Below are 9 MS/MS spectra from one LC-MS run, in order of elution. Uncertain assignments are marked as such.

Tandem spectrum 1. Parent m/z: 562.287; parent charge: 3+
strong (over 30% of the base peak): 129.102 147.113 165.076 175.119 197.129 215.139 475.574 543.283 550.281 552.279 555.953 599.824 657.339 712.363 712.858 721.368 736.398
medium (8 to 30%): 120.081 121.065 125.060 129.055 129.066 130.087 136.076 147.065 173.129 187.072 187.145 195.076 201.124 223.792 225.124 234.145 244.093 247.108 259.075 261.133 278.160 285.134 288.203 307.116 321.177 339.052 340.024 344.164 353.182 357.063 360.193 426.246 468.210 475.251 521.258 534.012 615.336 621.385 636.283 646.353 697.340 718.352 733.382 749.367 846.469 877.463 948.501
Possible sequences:
* EIQDLHAKLDAESSK as its M+1 isotope 0.90
Protein match: Protein hook (hook, Q24185) | Protein positions: 381-395
Assignments: y1 = 147.113 | y2 = 234.145 | y3 = 321.177 | y5 = 521.258 | y5²⁺ = 261.133 | y6 = 636.283 | y7 = 749.367 | y8 = 877.463 | y9 = 948.501 | y10²⁺ = 543.283 | y11²⁺ = 599.824 | y12²⁺ = 657.339 | y13²⁺ = 721.368 | y1-H2O = 129.102 | y1-NH3 = 130.087 | y13-H2O²⁺ = 712.363 | y13-NH3²⁺ = 712.858 | b2-H2O = 225.124 | b3-H2O = 353.182 | b4-H2O = 468.210 | b6-H2O = 718.352 | a2 = 215.139 | precursor-H2O³⁺ = 555.953 | int. DA = 187.072 | int. QD = 244.093

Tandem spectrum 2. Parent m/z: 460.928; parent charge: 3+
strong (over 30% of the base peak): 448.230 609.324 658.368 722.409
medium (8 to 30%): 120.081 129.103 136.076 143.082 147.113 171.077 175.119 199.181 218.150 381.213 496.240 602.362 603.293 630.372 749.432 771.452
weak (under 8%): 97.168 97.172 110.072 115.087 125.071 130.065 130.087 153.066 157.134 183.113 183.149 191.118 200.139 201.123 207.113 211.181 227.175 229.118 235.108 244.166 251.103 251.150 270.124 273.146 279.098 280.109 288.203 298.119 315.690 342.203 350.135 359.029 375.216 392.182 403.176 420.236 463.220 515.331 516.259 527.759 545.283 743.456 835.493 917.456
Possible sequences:
* RAYGPIIIDYAK as its M+1 isotope 0.99
Protein match: Dynein heavy chain, cytoplasmic (Dhc64C, P37276) | Protein positions: 1090-1101
Assignments: y1 = 147.113 | y2 = 218.150 | y3 = 381.213 | y4 = 496.240 | y5 = 609.324 | y6 = 722.409 | y7 = 835.493 | b4 = 448.230 | b5 = 545.283 | b5²⁺ = 273.146 | b6 = 658.368 | b7 = 771.452 | y1-H2O = 129.103 | y1-NH3 = 130.087 | y2-H2O = 200.139 | y2-NH3 = 201.123 | a4 = 420.236 | a6 = 630.372 | a7 = 743.456 | int. II-CO = 199.181 | int. AY-CO = 207.113 | int. II = 227.175 | int. ID = 229.118 | int. AY = 235.108 | int. DY-CO = 251.103 | int. DY = 279.098 | int. IID = 342.203 | int. DYA = 350.135 | int. IDY = 392.182 | int. IDYA = 463.220 | Y immonium = 136.076

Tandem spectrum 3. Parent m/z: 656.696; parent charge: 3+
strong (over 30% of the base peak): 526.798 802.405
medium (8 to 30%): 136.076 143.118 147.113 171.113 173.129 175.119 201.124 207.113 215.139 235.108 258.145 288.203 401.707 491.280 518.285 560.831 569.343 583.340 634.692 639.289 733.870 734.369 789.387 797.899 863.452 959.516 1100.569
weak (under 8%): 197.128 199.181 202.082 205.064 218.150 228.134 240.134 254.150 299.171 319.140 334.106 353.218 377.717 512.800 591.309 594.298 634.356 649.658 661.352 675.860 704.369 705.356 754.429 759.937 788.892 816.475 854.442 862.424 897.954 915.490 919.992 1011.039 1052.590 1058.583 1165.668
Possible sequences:
* KLFEVHLNALPNSSEIR as its M+1 isotope 0.99
Assignments: y1 = 175.119 | y2 = 288.203 | y5 = 591.309 | y6 = 705.356 | y7 = 802.405 | y7²⁺ = 401.707 | y8 = 915.490 | y10 = 1100.569 | y12²⁺ = 675.860 | y15²⁺ = 863.452 | y16²⁺ = 919.992 | b6 = 754.429 | b6²⁺ = 377.717 | b8²⁺ = 491.280 | b9 = 1052.590 | b9²⁺ = 526.798 | b10 = 1165.668 | b10²⁺ = 583.340 | y15-H2O²⁺ = 854.442 | b9-NH3²⁺ = 518.285 | int. NS = 202.082 | int. LN = 228.134 | int. LNA = 299.171

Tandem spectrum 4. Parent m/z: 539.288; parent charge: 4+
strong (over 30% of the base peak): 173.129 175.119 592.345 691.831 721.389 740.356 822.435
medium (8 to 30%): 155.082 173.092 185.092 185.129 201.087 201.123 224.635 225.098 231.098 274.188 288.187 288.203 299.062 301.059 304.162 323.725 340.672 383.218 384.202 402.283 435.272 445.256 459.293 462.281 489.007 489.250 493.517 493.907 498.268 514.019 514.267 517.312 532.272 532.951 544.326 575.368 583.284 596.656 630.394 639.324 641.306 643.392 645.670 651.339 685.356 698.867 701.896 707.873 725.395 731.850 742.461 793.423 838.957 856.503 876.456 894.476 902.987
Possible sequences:
* KPVHLVPTEMVEREFWR as its M+1 isotope 0.90
Protein match: Lysine-specific demethylase 5 (Kdm5, Q9VMJ7) | Protein positions: 535-551
Assignments: y1 = 175.119 | y9²⁺ = 641.306 | y10²⁺ = 691.831 | y11²⁺ = 740.356 | y11³⁺ = 493.907 | b4 = 462.281 | b5 = 575.368 | b5²⁺ = 288.187 | y11-NH3²⁺ = 731.850 | b4-NH3 = 445.256 | int. PVHLVP = 643.392

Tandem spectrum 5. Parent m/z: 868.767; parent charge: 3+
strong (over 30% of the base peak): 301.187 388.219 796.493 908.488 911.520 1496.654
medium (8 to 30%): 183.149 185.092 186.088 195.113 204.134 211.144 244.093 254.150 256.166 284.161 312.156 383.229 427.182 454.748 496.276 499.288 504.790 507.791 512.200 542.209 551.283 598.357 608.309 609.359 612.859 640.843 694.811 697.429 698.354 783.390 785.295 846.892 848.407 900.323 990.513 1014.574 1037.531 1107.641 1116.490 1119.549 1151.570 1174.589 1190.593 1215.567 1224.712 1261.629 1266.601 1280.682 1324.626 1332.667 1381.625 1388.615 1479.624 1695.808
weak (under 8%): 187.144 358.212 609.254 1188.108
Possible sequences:
* KSPSVVVVDPVDDDNEPLFYSPGK as its M+1 isotope 0.99
Protein match: E3 ubiquitin-protein ligase hyd (hyd, P51592) | Protein positions: 2573-2596
Assignments: y2 = 204.134 | y3 = 301.187 | y4 = 388.219 | y5 = 551.283 | y6 = 698.354 | y8 = 908.488 | y8²⁺ = 454.748 | y9 = 1037.531 | y10 = 1151.570 | y11 = 1266.601 | y12 = 1381.625 | y13 = 1496.654 | y15²⁺ = 846.892 | b5 = 499.288 | b6 = 598.357 | b7 = 697.429 | b8 = 796.493 | b9 = 911.520 | b10²⁺ = 504.790 | b11 = 1107.641 | b16 = 1695.808 | b16²⁺ = 848.407 | y3-NH3 = 284.161 | y13-NH3 = 1479.624 | b10-NH3²⁺ = 496.276 | int. PL-CO = 183.149 | int. SP = 185.092 | int. PL = 211.144 | int. NE = 244.093 | int. VDP = 312.156 | int. PLF = 358.212 | int. PSVV = 383.229 | int. DPVD = 427.182 | int. PVDDD = 542.209 | int. PLFYS = 608.309

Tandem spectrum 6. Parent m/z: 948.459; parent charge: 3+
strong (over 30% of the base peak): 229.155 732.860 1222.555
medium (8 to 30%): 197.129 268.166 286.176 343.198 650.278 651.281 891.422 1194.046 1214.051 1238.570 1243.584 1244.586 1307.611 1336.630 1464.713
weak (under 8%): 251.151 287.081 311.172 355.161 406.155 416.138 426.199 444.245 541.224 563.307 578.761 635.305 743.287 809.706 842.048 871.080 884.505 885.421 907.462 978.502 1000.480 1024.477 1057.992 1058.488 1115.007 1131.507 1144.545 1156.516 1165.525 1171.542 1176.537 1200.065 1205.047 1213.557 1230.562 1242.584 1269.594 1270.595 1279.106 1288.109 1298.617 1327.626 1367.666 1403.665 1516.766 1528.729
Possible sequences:
* GLPVNDDSDEGKVLSTAKDDLDNTGGPI as its M+1 isotope 0.90
Protein match: Major facilitator superfamily transporter 17, isoform F (MFS17, Q494G7) | Protein positions: 478-505
Assignments: y2 = 229.155 | y3 = 286.176 | y4 = 343.198 | y5 = 444.245 | y11 = 1144.545 | y14 = 1403.665 | y24²⁺ = 1238.570 | y25²⁺ = 1288.109 | y26²⁺ = 1336.630 | y26³⁺ = 891.422 | b3 = 268.166 | b23²⁺ = 1200.065 | b25²⁺ = 1279.106 | b26²⁺ = 1307.611 | y13-H2O = 1298.617 | y26-H2O²⁺ = 1327.626 | b25-NH3²⁺ = 1270.595 | int. PV = 197.129 | int. PVN = 311.172 | int. PVND = 426.199 | int. PVNDD = 541.224

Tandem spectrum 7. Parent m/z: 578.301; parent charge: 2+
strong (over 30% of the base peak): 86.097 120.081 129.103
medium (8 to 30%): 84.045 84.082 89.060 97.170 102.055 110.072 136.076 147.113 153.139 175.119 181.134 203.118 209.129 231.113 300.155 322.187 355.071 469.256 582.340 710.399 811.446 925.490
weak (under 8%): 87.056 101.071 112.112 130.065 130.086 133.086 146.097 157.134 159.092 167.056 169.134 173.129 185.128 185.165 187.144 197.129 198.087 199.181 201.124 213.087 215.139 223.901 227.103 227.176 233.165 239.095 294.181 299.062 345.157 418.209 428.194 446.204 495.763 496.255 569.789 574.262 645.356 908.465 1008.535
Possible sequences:
* [+26.0157]-FGNTQIFFR 0.80
Assignments: y1 = 175.119 | y2 = 322.187 | y3 = 469.256 | y4 = 582.340 | y5 = 710.399 | y6 = 811.446 | y7 = 925.490 | b2 = 231.113 | b3 = 345.157 | b4 = 446.204 | b5 = 574.262 | y7-NH3 = 908.465 | b4-H2O = 428.194 | a1 = 146.097 | a2 = 203.118 | a4 = 418.209 | precursor-NH3²⁺ = 569.789 | Q-NH3 immonium = 84.045 | L/I immonium = 86.097 | N immonium = 87.056 | Q immonium = 101.071 | F immonium = 120.081

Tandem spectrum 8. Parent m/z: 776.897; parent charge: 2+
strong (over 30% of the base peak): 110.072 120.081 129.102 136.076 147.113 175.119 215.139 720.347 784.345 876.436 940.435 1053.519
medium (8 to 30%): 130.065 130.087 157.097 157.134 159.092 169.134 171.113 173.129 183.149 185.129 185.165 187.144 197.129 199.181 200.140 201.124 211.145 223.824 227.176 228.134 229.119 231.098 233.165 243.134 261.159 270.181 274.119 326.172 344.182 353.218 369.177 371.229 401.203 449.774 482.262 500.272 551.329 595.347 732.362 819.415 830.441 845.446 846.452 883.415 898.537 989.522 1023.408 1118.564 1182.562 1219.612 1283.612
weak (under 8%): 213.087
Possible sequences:
* GVLTELGVPW[+31.9898]FM[+15.9949]R 0.85
Protein match: SD10334p (unc-45, Q960B1) | Protein positions: 224-236
Assignments: y1 = 175.119 | y5 = 784.345 | y6 = 883.415 | y7 = 940.435 | y8 = 1053.519 | y9 = 1182.562 | y10 = 1283.612 | b2 = 157.097 | b3 = 270.181 | b4 = 371.229 | b5 = 500.272 | y5-CH4SO = 720.347 | y6-CH4SO = 819.415 | y7-CH4SO = 876.436 | y8-CH4SO = 989.522 | y9-CH4SO = 1118.564 | y10-CH4SO = 1219.612 | b4-H2O = 353.218 | b5-H2O = 482.262 | b6-H2O = 595.347 | a2 = 129.102 | int. VP-CO = 169.134 | int. LG = 171.113 | int. LT-CO = 187.144 | int. VP = 197.129 | int. TE-H2O = 213.087 | int. LT = 215.139 | int. TE = 231.098 | int. EL = 243.134 | int. LTE-H2O = 326.172 | int. LTE = 344.182 | int. TELG = 401.203 | F immonium = 120.081 | W immonium = 159.092

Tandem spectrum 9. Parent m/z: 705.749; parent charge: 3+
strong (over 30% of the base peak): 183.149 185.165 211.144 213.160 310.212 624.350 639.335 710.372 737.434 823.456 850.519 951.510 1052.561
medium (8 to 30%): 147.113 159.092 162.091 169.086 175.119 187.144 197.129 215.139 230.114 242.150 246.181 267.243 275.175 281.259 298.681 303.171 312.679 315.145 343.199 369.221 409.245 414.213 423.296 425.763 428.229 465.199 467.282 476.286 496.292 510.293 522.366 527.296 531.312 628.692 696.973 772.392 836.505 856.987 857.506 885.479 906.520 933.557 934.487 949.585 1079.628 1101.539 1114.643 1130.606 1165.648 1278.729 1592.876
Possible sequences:
* VLPIVWQLLTQIAETYVK as its M+1 isotope 0.99
Protein match: Importin-9 (Ipo9, Q9VGP4) | Protein positions: 281-298
Assignments: y1 = 147.113 | y2 = 246.181 | y3 = 409.245 | y4 = 510.293 | y5 = 639.335 | y6 = 710.372 | y7 = 823.456 | y8 = 951.510 | y9 = 1052.561 | y10 = 1165.648 | y11 = 1278.729 | y13 = 1592.876 | b2 = 213.160 | b3 = 310.212 | b4 = 423.296 | b5 = 522.366 | b7 = 836.505 | b8 = 949.585 | y8-NH3 = 934.487 | a2 = 185.165 | int. LP-CO = 183.149 | int. LT-CO = 187.144 | int. LT-H2O = 197.129 | int. LP = 211.144 | int. LT = 215.139 | int. TQ = 230.114 | int. QL = 242.150 | int. WQ = 315.145 | int. LTQ = 343.199 | int. VWQ = 414.213 | int. WQL = 428.229 | int. AETY = 465.199 | int. PIVW = 496.292 | int. IVWQ = 527.296 | int. PIVWQ = 624.350 | int. PIVWQL = 737.434 | W immonium = 159.092

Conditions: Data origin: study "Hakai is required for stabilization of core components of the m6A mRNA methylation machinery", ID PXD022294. The origin of the sample is Drosophila melanogaster. The protein sample was treated with trypsin for digestion. Precursors were fragmented using HCD; instrument: Q Exactive Plus.